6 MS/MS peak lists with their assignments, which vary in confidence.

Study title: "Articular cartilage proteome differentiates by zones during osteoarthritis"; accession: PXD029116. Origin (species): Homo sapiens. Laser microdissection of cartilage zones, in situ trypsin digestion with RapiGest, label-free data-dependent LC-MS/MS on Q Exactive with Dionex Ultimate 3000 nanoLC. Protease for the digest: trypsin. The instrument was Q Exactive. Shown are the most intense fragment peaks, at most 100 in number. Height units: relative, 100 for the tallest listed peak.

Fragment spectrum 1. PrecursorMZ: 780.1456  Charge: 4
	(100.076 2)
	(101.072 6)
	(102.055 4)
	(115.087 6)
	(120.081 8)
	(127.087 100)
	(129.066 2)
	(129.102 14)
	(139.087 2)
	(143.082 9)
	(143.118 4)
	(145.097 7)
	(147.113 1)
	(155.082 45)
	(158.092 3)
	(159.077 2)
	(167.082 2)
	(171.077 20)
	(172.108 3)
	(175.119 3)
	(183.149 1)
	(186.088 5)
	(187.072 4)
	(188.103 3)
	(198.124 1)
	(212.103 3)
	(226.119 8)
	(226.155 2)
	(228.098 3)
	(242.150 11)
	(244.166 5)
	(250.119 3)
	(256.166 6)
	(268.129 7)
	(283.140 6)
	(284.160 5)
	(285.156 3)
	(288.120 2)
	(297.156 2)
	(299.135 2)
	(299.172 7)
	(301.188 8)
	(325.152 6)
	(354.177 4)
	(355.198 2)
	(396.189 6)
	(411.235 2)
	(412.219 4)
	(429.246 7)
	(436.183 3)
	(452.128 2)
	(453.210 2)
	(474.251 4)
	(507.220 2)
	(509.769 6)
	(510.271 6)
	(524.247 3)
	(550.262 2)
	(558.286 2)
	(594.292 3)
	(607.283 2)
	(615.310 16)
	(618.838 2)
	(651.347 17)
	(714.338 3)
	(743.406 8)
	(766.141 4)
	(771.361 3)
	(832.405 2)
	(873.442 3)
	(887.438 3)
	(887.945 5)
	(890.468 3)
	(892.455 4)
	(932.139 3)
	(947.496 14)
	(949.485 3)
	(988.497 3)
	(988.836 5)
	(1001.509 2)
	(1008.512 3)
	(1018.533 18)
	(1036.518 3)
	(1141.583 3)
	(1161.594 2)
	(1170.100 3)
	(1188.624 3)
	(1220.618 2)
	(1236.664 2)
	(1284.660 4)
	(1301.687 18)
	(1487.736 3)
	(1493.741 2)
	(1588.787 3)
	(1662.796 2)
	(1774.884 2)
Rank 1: GPP(+15.99)GPQGATGPLGP(+15.99)KGQTGEP(+15.99)GIAGFKGEQGPK [low] / GPP(+15.99)GPQGATGP(+15.99)LGPKGQTGEP(+15.99)GIAGFKGEQGPK [very low]
The peaks do not settle the modification site.
Ion assignments for the first candidate: 101.072 immonium Q | 102.055 immonium E | 120.081 immonium F | 127.087 a2 | 129.066 int(GA) | 129.102 y1-18 | 143.082 int(P(+15.99)G-28) | 147.113 y1 | 155.082 b2 | 158.092 int(QG-28) | 159.077 int(TG) | 171.077 int(P(+15.99)G) | 186.088 int(QG) | 187.072 int(GE) | 198.124 int(PQ-28) | 226.119 int(PQ) | 226.155 y2-18 | 242.150 int(P(+15.99)K) | 244.166 y2 | 250.119 b3-18 | 268.129 b3 | 283.140 int(GPQ) | 284.160 y3-17 | 288.120 int(TGE) | 297.156 a4 | 299.172 int(GP(+15.99)K) | 301.188 y3 | 325.152 b4 | 354.177 int(PQGA) | 355.198 int(P(+15.99)GIA) | 396.189 int(P(+15.99)GPQ) | 411.235 y4-18 | 412.219 y4-17 | 429.246 y4 | 453.210 int(P(+15.99)GPQG) | 474.251 y9^2+ | 509.769 y10^2+ | 510.271 y10^2+ isotope | 524.247 int(P(+15.99)GPQGA) | 550.262 b6 | 558.286 y5 | 607.283 b7 | 615.310 y6 | 651.347 y13^2+ | 743.406 y7 | 873.442 y8-17 | 887.438 y18^2+ | 887.945 y18^2+ isotope | 890.468 y8 | 947.496 y9 | 988.497 y31^3+ | 988.836 y31^3+ isotope | 1001.509 y10-17 | 1018.533 y10 | 1036.518 y21^2+ | 1141.583 y23^2+ | 1161.594 y24-17^2+ | 1170.100 y24^2+ | 1188.624 y12 | 1220.618 y25^2+ | 1284.660 y27^2+ | 1301.687 y13 | 1487.736 y15 | 1588.787 y16

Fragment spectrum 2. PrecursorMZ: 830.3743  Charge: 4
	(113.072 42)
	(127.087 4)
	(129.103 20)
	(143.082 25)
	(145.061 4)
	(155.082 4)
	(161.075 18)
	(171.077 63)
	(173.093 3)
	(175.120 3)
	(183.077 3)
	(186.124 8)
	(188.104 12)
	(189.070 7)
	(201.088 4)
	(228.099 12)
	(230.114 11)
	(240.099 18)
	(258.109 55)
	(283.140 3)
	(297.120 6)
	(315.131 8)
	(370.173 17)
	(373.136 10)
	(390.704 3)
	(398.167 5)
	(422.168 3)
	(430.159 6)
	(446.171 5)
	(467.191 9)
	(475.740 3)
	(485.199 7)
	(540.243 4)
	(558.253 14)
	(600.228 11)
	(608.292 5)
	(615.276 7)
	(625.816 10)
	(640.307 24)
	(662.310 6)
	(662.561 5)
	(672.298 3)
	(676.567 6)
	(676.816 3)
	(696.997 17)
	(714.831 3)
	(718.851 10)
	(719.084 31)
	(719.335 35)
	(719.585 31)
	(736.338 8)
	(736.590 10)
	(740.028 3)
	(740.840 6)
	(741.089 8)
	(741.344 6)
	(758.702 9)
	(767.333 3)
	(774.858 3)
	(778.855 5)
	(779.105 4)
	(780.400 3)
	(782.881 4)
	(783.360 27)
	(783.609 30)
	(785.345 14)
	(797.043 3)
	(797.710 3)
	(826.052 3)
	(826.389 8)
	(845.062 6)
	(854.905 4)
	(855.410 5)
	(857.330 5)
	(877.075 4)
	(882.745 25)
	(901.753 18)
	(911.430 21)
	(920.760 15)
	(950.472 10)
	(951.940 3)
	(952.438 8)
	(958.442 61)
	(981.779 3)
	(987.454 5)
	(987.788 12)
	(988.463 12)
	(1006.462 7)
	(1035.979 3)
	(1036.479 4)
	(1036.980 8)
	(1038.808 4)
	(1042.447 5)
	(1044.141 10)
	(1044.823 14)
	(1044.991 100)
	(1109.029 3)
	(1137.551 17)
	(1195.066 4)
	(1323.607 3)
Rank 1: GMP(+15.99)GSP(+15.99)GGP(+15.99)GSDGKP(+15.99)GPP(+15.99)GSQGESGRP(+15.99)GP(+15.99)PGPSGPR [medium] / GM(+15.99)PGSP(+15.99)GGP(+15.99)GSDGKP(+15.99)GPP(+15.99)GSQGESGRP(+15.99)GPP(+15.99)GPSGPR [very low]
The peaks do not settle the modification site.
Ion assignments for the first candidate: 161.075 a2 | 175.120 y1 | 189.070 b2 | 228.099 int(P(+15.99)GG) | 240.099 int(P(+15.99)GS-18) | 258.109 int(P(+15.99)GS) | 297.120 int(QGE-18) | 315.131 int(QGE) | 373.136 int(P(+15.99)GSD) | 390.704 y8^2+ | 398.167 int(P(+15.99)GGP(+15.99)G) | 430.159 int(P(+15.99)GSDG) | 446.171 b5 | 475.740 y10^2+ | 485.199 int(P(+15.99)GSP(+15.99)GG) | 540.243 int(PP(+15.99)GSQG) | 558.253 int(P(+15.99)GSDGK) | 625.816 y13^2+ | 640.307 y20^3+ | 696.997 y22^3+ | 718.851 y15^2+ | 758.702 y24^3+ | 780.400 y8 | 782.881 y16^2+ | 783.360 y34^4+ | 783.609 y34^4+ isotope | 797.043 y25^3+ | 826.052 y26^3+ | 826.389 y17^2+ | 845.062 y27^3+ | 854.905 y18^2+ | 855.410 y18^2+ isotope | 882.745 y28^3+ | 901.753 y29^3+ | 911.430 y19^2+ | 920.760 y30^3+ | 950.472 y10 | 958.442 y31^3+ | 987.454 y32^3+ | 987.788 y32^3+ isotope | 988.463 y21^2+ | 1006.462 y33^3+ | 1035.979 y22-18^2+ | 1036.479 y22-17^2+ | 1036.980 y22-17^2+ isotope | 1044.141 y34^3+ | 1044.991 y22^2+ | 1109.029 y23^2+ | 1137.551 y24^2+ | 1195.066 y25^2+ | 1323.607 y28^2+

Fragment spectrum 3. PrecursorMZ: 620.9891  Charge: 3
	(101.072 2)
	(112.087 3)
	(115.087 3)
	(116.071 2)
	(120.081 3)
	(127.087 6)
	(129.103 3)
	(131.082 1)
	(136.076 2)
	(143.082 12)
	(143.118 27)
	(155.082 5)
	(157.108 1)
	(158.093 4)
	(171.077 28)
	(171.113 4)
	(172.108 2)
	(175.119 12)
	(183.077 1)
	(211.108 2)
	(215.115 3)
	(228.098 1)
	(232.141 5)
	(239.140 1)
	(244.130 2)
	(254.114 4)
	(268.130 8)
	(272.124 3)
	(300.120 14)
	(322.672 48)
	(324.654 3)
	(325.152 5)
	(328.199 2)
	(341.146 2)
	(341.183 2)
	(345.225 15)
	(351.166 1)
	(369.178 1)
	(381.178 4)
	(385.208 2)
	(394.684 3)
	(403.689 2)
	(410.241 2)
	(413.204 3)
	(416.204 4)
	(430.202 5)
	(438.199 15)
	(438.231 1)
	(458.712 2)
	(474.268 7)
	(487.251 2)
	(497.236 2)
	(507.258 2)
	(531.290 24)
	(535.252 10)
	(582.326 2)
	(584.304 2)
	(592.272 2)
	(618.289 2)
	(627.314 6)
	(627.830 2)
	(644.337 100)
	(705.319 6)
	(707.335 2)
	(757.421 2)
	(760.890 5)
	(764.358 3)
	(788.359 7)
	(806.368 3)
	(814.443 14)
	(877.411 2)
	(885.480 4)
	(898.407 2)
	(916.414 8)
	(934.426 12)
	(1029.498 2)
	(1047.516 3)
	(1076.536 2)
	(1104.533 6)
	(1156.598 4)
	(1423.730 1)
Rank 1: GIP(+15.99)GPP(+15.99)GPP(+15.99)GTAGLP(+15.99)GELGR [medium]
Ion assignments: 112.087 immonium R-17 | 127.087 int(GP-28) | 143.082 int(P(+15.99)G-28) | 143.118 a2 | 155.082 int(GP) | 157.108 y1-18 | 158.093 y1-17 | 171.077 int(P(+15.99)G) | 171.113 b2 | 175.119 y1 | 211.108 int(PP(+15.99)) | 215.115 y2-17 | 232.141 y2 | 254.114 int(P(+15.99)GT-18) | 268.130 int(P(+15.99)GP) | 272.124 int(P(+15.99)GT) | 300.120 int(P(+15.99)GE) | 322.672 y6^2+ | 325.152 int(GPP(+15.99)G) | 328.199 y3-17 | 341.183 b4 | 345.225 y3 | 369.178 int(PP(+15.99)GT) | 381.178 int(P(+15.99)GPP(+15.99)) | 410.241 a5 | 413.204 int(LP(+15.99)GE) | 438.199 int(P(+15.99)GPP(+15.99)G) | 438.231 b5 | 474.268 y4 | 497.236 int(PP(+15.99)GTAG) | 531.290 y5 | 535.252 int(P(+15.99)GPP(+15.99)GP) | 627.314 y6-17 | 644.337 y6 | 757.421 y7 | 760.890 y16^2+ | 814.443 y8 | 885.480 y9 | 1029.498 b12-18 | 1047.516 b12 | 1076.536 a13 | 1104.533 b13 | 1156.598 y12 | 1423.730 y15

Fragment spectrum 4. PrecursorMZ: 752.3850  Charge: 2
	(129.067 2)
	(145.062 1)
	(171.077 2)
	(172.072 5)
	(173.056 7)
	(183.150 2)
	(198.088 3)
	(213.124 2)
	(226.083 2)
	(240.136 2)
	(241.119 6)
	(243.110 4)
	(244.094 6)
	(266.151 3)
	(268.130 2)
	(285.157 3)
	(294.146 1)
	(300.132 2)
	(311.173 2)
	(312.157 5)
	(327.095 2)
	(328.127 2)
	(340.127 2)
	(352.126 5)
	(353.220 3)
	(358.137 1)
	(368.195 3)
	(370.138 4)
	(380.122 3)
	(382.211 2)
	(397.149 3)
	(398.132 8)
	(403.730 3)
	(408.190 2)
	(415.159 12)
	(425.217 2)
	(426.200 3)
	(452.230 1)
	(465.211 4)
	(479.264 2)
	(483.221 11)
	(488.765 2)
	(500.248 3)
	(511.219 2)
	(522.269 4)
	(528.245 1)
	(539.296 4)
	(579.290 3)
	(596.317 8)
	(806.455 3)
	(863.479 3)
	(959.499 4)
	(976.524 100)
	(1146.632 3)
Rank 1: DGANGIP(+15.99)GPIGPP(+15.99)GPR [medium]
Ion assignments: 129.067 int(GA) | 145.062 a2 | 171.077 int(P(+15.99)G) | 172.072 int(NG) | 173.056 b2 | 226.083 b3-18 | 243.110 int(GAN) | 244.094 b3 | 268.130 int(P(+15.99)GP) | 285.157 int(NGI) | 300.132 int(GANG) | 340.127 b4-18 | 358.137 b4 | 397.149 b5-18 | 398.132 b5-17 | 403.730 y8^2+ | 415.159 b5 | 425.217 y4-17 | 488.765 y10^2+ | 500.248 a6 | 511.219 b6-17 | 522.269 y5-17 | 528.245 b6 | 539.296 y5 | 579.290 y6-17 | 596.317 y6 | 806.455 y8 | 863.479 y9 | 959.499 y10-17 | 976.524 y10 | 1146.632 y12

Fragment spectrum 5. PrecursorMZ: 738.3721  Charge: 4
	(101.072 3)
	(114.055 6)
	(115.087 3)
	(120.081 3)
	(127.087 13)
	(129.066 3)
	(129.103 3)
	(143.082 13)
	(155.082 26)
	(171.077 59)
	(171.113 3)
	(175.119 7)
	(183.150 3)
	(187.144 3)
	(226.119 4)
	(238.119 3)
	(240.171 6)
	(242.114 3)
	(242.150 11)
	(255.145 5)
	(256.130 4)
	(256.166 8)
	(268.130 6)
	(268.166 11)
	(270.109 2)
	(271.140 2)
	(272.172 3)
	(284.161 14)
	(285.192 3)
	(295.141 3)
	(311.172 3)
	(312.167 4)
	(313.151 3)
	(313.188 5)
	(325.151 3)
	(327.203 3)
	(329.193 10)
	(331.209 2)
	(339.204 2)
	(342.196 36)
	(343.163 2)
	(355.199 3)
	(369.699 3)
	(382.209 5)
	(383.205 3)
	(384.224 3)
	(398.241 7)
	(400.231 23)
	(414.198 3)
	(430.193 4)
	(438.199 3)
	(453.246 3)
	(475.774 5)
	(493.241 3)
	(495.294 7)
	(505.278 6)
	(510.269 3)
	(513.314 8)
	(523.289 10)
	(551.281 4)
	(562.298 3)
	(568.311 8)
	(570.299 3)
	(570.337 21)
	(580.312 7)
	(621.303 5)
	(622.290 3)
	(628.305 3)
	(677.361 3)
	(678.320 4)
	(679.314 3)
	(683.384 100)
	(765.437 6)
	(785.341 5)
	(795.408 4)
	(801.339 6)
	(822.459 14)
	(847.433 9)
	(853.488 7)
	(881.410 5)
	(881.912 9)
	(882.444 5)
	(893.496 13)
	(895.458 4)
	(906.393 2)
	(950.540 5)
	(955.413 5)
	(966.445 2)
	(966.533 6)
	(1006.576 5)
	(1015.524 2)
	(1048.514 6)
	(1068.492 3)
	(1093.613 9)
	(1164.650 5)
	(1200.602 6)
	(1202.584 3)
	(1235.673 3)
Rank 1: GPTGPIGPP(+15.99)GPAGQP(+15.99)GDKGEGGAP(+15.99)GLP(+15.99)GIAGPR [low]
Ion assignments: 101.072 immonium Q | 127.087 a2 | 129.066 int(AG) | 143.082 int(P(+15.99)G-28) | 155.082 b2 | 171.077 int(P(+15.99)G) | 171.113 int(IG) | 175.119 y1 | 226.119 int(GPA) | 238.119 b3-18 | 242.114 int(QP(+15.99)) | 242.150 int(GIA) | 255.145 y2-17 | 256.130 b3 | 268.130 int(GPP(+15.99)) | 268.166 int(GPI) | 272.172 y2 | 284.161 int(P(+15.99)GL) | 295.141 b4-18 | 312.167 y3-17 | 313.151 b4 | 325.151 int(GPP(+15.99)G) | 329.193 y3 | 339.204 int(IAGP) | 342.196 y7^2+ | 355.199 int(AP(+15.99)GL) | 383.205 y4-17 | 400.231 y4 | 414.198 int(P(+15.99)GDK) | 430.193 int(DKGE) | 493.241 int(PP(+15.99)GPAG) | 495.294 a6 | 505.278 b6-18 | 513.314 y5 | 523.289 b6 | 562.298 b7-18 | 570.337 y6 | 580.312 b7 | 677.361 b8 | 683.384 y7 | 847.433 b10 | 853.488 y9 | 966.533 y10 | 1015.524 b12 | 1200.602 b14

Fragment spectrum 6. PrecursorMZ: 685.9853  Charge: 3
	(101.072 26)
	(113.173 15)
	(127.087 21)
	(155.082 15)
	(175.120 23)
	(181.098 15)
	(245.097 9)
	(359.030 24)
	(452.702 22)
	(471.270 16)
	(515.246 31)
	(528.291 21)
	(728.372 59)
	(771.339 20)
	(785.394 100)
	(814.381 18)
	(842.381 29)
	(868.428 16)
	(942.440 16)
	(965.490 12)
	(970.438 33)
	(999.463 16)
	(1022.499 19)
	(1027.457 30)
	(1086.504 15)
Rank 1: QGDRGEAGAQGP(+15.99)MGP(+15.99)SGPAGAR [very low] / QGDRGEAGAQGPM(+15.99)GP(+15.99)SGPAGAR [very low]
The peaks do not settle the modification site.
Ion assignments for the first candidate: 101.072 a1 | 127.087 int(GP-28) | 155.082 int(GP) | 175.120 y1 | 245.097 int(P(+15.99)M) | 471.270 y5 | 515.246 y11^2+ | 528.291 y6 | 728.372 y8 | 771.339 b8 | 785.394 y9 | 814.381 a9 | 842.381 b9 | 942.440 a10 | 970.438 b10 | 999.463 a11 | 1027.457 b11 | 1086.504 y12